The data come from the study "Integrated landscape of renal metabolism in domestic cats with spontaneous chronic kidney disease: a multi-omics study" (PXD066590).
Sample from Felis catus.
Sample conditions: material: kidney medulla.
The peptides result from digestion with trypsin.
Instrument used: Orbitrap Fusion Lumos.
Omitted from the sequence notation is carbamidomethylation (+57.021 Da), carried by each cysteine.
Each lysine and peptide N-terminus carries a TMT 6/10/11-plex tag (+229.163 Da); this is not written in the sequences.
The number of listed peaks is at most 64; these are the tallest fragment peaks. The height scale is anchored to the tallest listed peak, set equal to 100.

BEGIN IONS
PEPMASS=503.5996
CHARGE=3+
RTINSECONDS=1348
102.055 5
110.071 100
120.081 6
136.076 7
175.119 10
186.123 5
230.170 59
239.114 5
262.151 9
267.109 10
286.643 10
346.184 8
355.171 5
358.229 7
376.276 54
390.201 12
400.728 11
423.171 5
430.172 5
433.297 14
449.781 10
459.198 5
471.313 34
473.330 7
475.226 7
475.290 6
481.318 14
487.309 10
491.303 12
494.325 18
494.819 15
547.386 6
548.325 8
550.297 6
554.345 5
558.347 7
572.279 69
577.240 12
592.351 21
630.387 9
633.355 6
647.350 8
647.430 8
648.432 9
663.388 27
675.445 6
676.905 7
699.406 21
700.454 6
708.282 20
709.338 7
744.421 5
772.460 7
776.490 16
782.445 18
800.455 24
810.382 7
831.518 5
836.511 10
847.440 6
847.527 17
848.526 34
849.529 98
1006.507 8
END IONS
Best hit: CLPVTHPENGR
Chance of being right: 99%
Chemical formula: C61[13C]4H106N19[15N]O19S; Calculated mass: 1507.7768 Da; Error: +0.1 ppm; Intensity explained: 38%; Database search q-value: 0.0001; Organism: Felis catus; Observed mass: 1507.777 Da; Order taken from the database: P3-V4, N9-G10
Peak labels: 175.119: y1, 346.184: y3, 475.226: y4, 572.279: y5, 286.643: y5^2, 709.338: y6, 355.171: y6^2, 810.382: y7, 1006.507: y9, 390.201: b1, 699.406: b4, 800.455: b5, 782.445: b5-H2O, 475.290: a2, 772.460: a5, 102.055: imm(E), 110.071: imm(H), 230.170: cleaved tag